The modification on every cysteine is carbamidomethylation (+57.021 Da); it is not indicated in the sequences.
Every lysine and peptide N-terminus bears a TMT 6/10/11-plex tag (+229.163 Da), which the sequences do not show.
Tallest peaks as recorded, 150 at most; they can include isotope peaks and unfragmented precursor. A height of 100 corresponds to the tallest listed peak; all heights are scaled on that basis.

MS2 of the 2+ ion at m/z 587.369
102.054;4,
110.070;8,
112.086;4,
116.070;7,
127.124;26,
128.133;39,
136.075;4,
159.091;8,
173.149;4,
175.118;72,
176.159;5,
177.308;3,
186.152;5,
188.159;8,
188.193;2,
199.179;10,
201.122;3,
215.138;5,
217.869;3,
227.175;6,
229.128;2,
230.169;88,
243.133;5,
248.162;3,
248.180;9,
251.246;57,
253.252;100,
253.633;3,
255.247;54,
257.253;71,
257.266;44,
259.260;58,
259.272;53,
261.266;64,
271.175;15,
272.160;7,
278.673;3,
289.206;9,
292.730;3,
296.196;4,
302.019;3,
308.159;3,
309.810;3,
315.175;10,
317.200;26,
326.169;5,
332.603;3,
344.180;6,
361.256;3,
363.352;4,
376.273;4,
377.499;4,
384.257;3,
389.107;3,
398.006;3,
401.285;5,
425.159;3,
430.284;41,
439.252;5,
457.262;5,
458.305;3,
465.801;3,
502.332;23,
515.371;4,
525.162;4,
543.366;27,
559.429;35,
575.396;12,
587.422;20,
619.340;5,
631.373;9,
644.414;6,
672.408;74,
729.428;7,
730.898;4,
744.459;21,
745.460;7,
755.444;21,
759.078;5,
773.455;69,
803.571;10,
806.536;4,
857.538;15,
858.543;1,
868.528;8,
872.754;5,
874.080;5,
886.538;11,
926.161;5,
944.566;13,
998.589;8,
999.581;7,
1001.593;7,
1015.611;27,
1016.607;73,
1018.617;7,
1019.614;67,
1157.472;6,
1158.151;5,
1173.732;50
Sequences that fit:
#1 SLIETLIR, 99%
Chemical formula: C50[13C]4H97N12[15N]O15 | Calculated mass: 1172.7332 Da | Bond coverage: 7 of 7 | Protein: DNA topoisomerase 2 (MGAL_10B066694, A0A8B6FY98) | Location: 1103-1110 | Species: Mytilus galloprovincialis
What each peak is:
102.054  imm E
112.086  imm R-NH3
127.124  reporter ion
128.133  reporter ion
175.118  y1
230.169  whole tag
271.175  y2-NH3
289.206  a1
317.200  b1
326.169  internal IET-H2O
344.180  internal IET
384.257  y3-NH3
401.285  y3
430.284  b2
457.262  internal LIET
502.332  y4
515.371  a3
543.366  b3
631.373  y5
644.414  a4
672.408  b4
744.459  y6
745.460  a5
755.444  b5-H2O
773.455  b5
857.538  y7
858.543  a6
868.528  b6-H2O
886.538  b6
1173.732  precursor

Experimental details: The sample was taken from Mytilus galloprovincialis. The proteins underwent trypsin digestion. For these measurements the instrument was LTQ Orbitrap Elite.